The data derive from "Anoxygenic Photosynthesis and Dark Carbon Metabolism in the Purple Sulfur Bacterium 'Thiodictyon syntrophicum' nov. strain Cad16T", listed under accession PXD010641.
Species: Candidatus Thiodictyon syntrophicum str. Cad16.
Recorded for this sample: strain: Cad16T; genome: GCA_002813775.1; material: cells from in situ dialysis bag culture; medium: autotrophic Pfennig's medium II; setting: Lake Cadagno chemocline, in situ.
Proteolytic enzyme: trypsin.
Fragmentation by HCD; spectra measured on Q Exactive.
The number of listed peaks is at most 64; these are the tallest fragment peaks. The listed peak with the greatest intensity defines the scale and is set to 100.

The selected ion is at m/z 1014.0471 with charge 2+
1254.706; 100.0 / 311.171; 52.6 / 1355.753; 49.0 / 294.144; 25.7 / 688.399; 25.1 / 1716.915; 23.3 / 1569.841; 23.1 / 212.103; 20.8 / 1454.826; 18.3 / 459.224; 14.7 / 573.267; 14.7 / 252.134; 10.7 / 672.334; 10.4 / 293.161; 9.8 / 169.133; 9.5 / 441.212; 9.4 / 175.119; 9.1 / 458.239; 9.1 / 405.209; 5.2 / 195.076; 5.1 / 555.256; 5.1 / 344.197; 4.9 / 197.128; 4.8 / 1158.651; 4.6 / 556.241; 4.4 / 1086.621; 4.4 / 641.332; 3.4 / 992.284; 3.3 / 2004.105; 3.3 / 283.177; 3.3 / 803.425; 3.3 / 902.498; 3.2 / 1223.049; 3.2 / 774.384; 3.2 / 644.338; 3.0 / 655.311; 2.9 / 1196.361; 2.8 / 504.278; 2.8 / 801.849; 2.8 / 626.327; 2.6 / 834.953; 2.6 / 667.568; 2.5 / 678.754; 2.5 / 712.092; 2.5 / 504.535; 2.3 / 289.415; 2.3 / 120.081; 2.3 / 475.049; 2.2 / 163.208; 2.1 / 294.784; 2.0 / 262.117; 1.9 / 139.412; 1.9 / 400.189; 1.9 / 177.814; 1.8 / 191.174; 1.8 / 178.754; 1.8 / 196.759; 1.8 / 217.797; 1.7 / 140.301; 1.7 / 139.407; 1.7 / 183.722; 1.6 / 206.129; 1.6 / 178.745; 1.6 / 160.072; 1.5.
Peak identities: 175.119 (y1), 405.209 (y3), 504.278 (y4), 688.399 (y6), 803.425 (y7), 902.498 (y8), 1086.621 (y10), 1254.706 (y12), 1355.753 (y13), 1454.826 (y14), 1569.841 (y15), 1716.915 (y16), 212.103 (b2), 311.171 (b3), 458.239 (b4), 573.267 (b5), 672.334 (b6), 195.076 (b2-NH3), 293.161 (b3-H2O), 294.144 (b3-NH3), 441.212 (b4-NH3), 555.256 (b5-H2O), 556.241 (b5-NH3), 655.311 (b6-NH3), 283.177 (a3), 644.338 (a6), 169.133 (PV-CO internal), 197.128 (PV internal), 344.197 (PVF internal), 459.224 (PVFD internal), 120.081 (immonium F)
Best match: NPVFDVTPAALVDAIVTER
How sure: secure
Formula: C91H147N23O29
Monoisotopic mass: 2026.0735 Da
Intensity explained: 85%
Bonds covered: 13 of 18
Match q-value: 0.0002
Residues whose order the peaks leave open: N1-P2, P8-A9, A10-L11, A14-I15, T17-E18